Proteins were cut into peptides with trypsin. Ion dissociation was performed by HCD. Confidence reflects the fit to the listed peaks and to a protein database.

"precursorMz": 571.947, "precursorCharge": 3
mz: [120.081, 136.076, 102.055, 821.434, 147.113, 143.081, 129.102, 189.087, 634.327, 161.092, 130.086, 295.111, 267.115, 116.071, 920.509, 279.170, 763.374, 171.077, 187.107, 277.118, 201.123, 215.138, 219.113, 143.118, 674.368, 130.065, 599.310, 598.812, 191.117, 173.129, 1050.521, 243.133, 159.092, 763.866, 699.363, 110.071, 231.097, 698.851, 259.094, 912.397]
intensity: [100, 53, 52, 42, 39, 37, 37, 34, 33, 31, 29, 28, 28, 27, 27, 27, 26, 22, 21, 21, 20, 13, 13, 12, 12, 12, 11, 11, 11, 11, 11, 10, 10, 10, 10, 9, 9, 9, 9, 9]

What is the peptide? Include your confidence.
STEEAFEVFWRGQK
Chance of being right: 99%

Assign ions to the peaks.
m/z 120.081: imm. F
m/z 102.055: imm. E
m/z 821.434: y6
m/z 147.113: y1
m/z 129.102: y1-H2O
m/z 189.087: b2
m/z 634.327: y10++
m/z 161.092: a2
m/z 130.086: y1-NH3
m/z 920.509: y7
m/z 763.374: y12++
m/z 171.077: b2-H2O
m/z 277.118: int FE
m/z 219.113: int AF
m/z 674.368: y5
m/z 599.310: y9++ isotope
m/z 598.812: y9++
m/z 191.117: int AF-CO
m/z 159.092: imm. W
m/z 231.097: int TE
m/z 698.851: y11++
m/z 259.094: int EE

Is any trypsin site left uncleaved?
The sequence shows 1: after R11.

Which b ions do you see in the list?
b2.

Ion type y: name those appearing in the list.
y1, y5, y6, y7, y9, y10, y11 and y12.

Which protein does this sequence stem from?
Kinesin-like protein KIF23 (KIF23, Q02241), residues 272 to 285.